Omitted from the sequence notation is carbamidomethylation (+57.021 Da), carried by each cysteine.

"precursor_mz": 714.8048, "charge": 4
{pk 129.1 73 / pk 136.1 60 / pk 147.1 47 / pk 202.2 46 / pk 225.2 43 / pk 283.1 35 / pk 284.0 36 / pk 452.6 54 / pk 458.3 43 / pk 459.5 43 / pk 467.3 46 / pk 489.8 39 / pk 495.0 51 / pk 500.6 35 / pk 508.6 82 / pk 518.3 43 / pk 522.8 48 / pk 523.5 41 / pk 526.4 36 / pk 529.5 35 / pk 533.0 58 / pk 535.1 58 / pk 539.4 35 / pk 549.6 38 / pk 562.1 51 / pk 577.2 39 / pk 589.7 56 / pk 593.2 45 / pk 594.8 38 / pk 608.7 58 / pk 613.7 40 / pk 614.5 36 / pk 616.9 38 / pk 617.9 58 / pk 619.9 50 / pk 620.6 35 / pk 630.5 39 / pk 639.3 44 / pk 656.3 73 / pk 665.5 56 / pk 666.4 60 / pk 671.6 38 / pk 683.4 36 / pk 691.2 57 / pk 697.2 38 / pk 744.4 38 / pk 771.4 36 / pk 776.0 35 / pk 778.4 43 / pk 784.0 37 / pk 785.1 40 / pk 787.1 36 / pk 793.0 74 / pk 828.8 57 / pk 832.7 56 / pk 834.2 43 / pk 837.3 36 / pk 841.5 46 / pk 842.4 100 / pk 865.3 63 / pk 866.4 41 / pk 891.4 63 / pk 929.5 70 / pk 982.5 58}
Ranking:
1. HSDS[Phospho]YSDNETNHTNVPISSTGGTNNK: very weak, 35%
2. HSDSY[Phospho]SDNETNHTNVPISSTGGTNNK: very weak, 30%
3. HSDSYS[Phospho]DNETNHTNVPISSTGGTNNK: very weak, 25%
4. HS[Phospho]DSYSDNETNHTNVPISSTGGTNNK: very weak, 10%
Measured neutral mass: 2855.190 Da
Fragment assignments, assuming the first: Imm-Y at 136.1, y1 at 147.1, b10^2 at 608.7, y7 at 691.2, y8 at 778.4, b13^2 at 785.1, y9 at 865.3, y9+i at 866.4, b15^2 at 891.4

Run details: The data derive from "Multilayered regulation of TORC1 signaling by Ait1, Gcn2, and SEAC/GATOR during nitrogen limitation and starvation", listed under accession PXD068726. Species: Saccharomyces cerevisiae. Proteolytic enzyme: trypsin. The instrument was Orbitrap Fusion Lumos. Fragments were measured at unit resolution, so match them within 0.5 m/z.